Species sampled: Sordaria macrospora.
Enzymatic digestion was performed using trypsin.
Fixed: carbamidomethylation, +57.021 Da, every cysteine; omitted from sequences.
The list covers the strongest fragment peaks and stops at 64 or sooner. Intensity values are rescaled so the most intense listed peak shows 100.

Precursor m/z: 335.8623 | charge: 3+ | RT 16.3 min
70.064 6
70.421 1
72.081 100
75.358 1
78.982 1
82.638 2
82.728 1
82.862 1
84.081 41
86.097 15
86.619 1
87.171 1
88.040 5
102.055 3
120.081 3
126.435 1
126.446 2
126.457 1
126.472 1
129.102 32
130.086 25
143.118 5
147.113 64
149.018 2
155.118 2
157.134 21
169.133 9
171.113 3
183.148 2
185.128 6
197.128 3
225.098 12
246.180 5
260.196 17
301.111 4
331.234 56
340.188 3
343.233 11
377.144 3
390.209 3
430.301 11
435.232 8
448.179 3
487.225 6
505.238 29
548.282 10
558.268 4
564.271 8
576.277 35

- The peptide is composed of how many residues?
  Its length is 10 residues.

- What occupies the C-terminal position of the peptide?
  Lysine, K.

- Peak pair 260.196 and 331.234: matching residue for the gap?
  The gap equals 71.038 and corresponds to alanine (A), which has a residue mass of 71.037.

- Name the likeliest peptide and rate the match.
  1. KFGGDAVAIK, very high

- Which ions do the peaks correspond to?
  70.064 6 unassigned
70.421 1 unassigned
72.081 100 immonium V
75.358 1 unassigned
78.982 1 unassigned
82.638 2 unassigned
82.728 1 unassigned
82.862 1 unassigned
84.081 41 immonium K-NH3
86.097 15 immonium L/I
86.619 1 unassigned
87.171 1 unassigned
88.040 5 immonium D
102.055 3 unassigned
120.081 3 immonium F
126.435 1 unassigned
126.446 2 unassigned
126.457 1 unassigned
126.472 1 unassigned
129.102 32 y1-H2O
130.086 25 y1-NH3
143.118 5 int AV-CO
147.113 64 y1
149.018 2 unassigned
155.118 2 unassigned
157.134 21 int AI-CO
169.133 9 unassigned
171.113 3 int AV
183.148 2 unassigned
185.128 6 int AI
197.128 3 unassigned
225.098 12 unassigned
246.180 5 unassigned
260.196 17 y2
301.111 4 int GGDA
331.234 56 y3
340.188 3 unassigned
343.233 11 unassigned
377.144 3 int FGGD
390.209 3 b4
430.301 11 y4
435.232 8 unassigned
448.179 3 unassigned
487.225 6 b5-H2O
505.238 29 b5
548.282 10 a6
558.268 4 b6-H2O
564.271 8 unassigned
576.277 35 b6

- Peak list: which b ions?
  b4, b5 and b6.